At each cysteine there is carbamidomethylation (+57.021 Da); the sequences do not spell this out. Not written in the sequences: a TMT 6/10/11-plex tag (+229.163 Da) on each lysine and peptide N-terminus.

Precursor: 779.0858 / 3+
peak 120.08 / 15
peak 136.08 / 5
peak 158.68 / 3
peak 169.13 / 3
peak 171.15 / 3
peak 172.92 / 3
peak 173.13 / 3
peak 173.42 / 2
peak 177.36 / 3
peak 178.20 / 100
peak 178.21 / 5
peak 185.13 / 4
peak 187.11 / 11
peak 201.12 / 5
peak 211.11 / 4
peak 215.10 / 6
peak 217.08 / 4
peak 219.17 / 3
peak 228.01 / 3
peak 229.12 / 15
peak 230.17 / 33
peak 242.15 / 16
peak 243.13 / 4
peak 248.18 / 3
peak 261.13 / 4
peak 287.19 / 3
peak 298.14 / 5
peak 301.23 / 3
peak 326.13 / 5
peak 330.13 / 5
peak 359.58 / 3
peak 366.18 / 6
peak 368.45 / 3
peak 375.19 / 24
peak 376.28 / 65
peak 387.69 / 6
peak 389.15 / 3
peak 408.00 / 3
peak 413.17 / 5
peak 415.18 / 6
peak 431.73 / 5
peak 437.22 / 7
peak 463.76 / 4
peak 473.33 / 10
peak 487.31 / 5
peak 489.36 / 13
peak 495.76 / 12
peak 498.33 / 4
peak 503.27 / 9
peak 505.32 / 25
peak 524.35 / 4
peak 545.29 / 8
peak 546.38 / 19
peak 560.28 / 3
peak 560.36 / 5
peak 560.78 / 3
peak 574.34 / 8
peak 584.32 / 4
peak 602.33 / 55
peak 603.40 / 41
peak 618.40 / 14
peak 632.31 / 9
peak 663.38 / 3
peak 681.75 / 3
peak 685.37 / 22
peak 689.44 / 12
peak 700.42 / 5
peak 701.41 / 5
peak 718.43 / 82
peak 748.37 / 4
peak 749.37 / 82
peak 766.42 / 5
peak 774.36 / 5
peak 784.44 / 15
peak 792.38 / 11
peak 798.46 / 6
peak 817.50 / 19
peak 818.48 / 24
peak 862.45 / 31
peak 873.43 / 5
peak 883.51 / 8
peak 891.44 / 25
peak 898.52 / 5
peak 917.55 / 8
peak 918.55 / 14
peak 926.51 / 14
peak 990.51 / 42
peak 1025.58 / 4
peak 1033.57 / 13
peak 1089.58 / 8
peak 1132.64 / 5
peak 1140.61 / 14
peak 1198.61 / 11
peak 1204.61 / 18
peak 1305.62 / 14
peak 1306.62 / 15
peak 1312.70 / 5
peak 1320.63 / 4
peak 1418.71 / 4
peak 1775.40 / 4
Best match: EGSVM(ox)LQVDVDTVNGGLK
Probability correct: 0.90
Molecular formula: C94[13C]8H173N23[15N]2O34S
Monoisotopic mass: 2334.2507 Da
Cleavages seen: 12 of 17
Source protein: Selenium-binding protein 2 (Selenbp2, Q63836)
Interpreted peaks: b5 (749.37), y1 (376.28), b4 (602.33), b7 (990.51), y4 (603.40), intact tag (230.17), b6 (862.45), b5-CH4SO (685.37), y3 (546.38), b9 (1204.61), b7-CH4SO (926.51), b9-CH4SO (1140.61), y2 (489.36), b3 (503.27), a4 (574.34), b8 (1089.58), b6-CH4SO (798.46), y5-NH3 (700.42), DVD internal (330.13), b8-CH4SO (1025.58), b4-H2O (584.32), b11 (1418.71)

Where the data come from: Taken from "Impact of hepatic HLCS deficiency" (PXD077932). Sampled organism(s): Mus musculus. Sample conditions: run type: fraction series; material: liver; genotype: Hlcs floxed; time: 24 h fasted; tmt mix: eGFP-injected control and iCre-injected Hlcs liver knockout; fraction: 16. The protein sample was treated with trypsin for digestion. Instrument = Orbitrap Fusion Lumos; fragmentation = HCD.